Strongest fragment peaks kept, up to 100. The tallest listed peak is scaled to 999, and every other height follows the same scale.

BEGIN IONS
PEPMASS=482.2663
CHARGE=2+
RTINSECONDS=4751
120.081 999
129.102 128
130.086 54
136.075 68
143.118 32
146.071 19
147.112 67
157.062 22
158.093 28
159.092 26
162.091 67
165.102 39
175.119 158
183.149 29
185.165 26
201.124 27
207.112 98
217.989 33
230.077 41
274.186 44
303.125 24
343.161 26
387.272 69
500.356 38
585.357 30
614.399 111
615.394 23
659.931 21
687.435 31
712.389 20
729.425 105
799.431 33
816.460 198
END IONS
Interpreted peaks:
175.119,y1
274.186,y2
387.272,y3
500.356,y4
614.399,y5
729.425,y6
816.460,y7
158.093,y1-NH3
799.431,y7-NH3
207.112,a2
230.077,int. DN
343.161,int. DNL
120.081,F immonium
Proposed sequence: FSDNLLVR
Estimated confidence: 99%
Chemical formula: C43H70N12O13 | Intensity explained: 71% | Bonds covered: 7 of 7 | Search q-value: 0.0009 | Protein match: Translocon subunit (SEC61, A0A229XFY9) | Residues: 314-321 | Protein's organism: Aspergillus fumigatus | Precursor neutral mass: 962.518 Da | Order taken from the database: none

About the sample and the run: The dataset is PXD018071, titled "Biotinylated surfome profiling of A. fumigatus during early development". Taxonomy: Aspergillus fumigatus CEA10. The sample: strain: CEA10; extract: SDS buffer extract. The digesting enzyme was trypsin. Data were collected on Q Exactive HF.